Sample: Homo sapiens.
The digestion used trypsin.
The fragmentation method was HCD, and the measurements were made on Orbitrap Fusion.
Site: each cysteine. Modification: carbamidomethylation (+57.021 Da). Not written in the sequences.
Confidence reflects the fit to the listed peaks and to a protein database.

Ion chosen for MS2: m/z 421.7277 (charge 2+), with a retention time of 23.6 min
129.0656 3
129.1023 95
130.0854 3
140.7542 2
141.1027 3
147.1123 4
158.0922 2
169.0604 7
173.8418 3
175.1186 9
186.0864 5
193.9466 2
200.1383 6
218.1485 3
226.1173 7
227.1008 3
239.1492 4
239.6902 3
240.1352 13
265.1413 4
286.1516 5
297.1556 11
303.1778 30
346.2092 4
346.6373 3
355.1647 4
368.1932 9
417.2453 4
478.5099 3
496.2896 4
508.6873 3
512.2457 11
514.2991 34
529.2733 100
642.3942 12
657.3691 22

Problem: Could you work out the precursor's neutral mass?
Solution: Mass (neutral) 841.441 Da, computed as (m/z − 1.00728) × 2.

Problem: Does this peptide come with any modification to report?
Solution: No modifications to list.

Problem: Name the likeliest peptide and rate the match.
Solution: GQKPEQR
How sure: fairly confident

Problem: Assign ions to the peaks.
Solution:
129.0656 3 unknown
129.1023 95 unknown
130.0854 3 unknown
140.7542 2 unknown
141.1027 3 unknown
147.1123 4 unknown
158.0922 2 a2
169.0604 7 b2-NH3
173.8418 3 unknown
175.1186 9 y1
186.0864 5 b2
193.9466 2 unknown
200.1383 6 unknown
218.1485 3 unknown
226.1173 7 unknown
227.1008 3 int PE
239.1492 4 unknown
239.6902 3 unknown
240.1352 13 unknown
265.1413 4 y4^2
286.1516 5 y2-NH3
297.1556 11 b3-NH3
303.1778 30 y2
346.2092 4 unknown
346.6373 3 unknown
355.1647 4 unknown
368.1932 9 unknown
417.2453 4 unknown
478.5099 3 unknown
496.2896 4 unknown
508.6873 3 unknown
512.2457 11 y4-NH3
514.2991 34 unknown
529.2733 100 y4
642.3942 12 unknown
657.3691 22 y5
Further peaks fit a co-eluting peptide: AKKPAGAAK (2+), giving 147.1123 [y1]; 200.1383 [b2]; 218.1485 [y2]; 346.2092 [y4]; 417.2453 [y5]; 514.2991 [y6]; 642.3942 [y7]